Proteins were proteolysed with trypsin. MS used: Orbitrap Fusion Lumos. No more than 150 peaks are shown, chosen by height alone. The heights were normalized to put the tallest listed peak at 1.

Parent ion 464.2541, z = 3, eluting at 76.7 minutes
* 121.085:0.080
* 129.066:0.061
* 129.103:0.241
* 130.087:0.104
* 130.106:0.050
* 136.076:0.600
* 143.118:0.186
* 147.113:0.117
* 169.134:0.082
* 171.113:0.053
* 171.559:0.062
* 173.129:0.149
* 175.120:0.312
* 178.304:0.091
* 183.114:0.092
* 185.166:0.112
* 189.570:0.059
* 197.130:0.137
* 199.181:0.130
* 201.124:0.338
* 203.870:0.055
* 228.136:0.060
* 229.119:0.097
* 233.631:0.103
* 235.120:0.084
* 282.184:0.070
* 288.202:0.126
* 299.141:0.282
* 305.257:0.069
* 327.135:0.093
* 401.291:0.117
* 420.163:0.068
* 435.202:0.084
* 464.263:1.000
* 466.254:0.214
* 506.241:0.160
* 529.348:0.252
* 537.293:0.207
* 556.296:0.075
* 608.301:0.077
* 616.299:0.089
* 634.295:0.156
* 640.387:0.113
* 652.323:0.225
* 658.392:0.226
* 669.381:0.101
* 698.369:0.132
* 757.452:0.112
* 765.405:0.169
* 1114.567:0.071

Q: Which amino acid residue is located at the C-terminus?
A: That is arginine (R).

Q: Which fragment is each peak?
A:
175.12	y1 +R
288.20	y2 +I
401.29	y3 +I
529.35	y4 +Q
658.39	y5 +E
757.45	y6 +V
235.12	b2 +HP
435.20	b4 +EA
506.24	b5 +A
634.30	b6 +Q
640.39	y5-H2O
616.30	b6-H2O

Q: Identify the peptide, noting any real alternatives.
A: HPEAAQVEQIIR, probability 99%

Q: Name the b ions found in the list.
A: b2, b4, b5 and b6.

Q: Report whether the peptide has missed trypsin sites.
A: Missed sites: 0.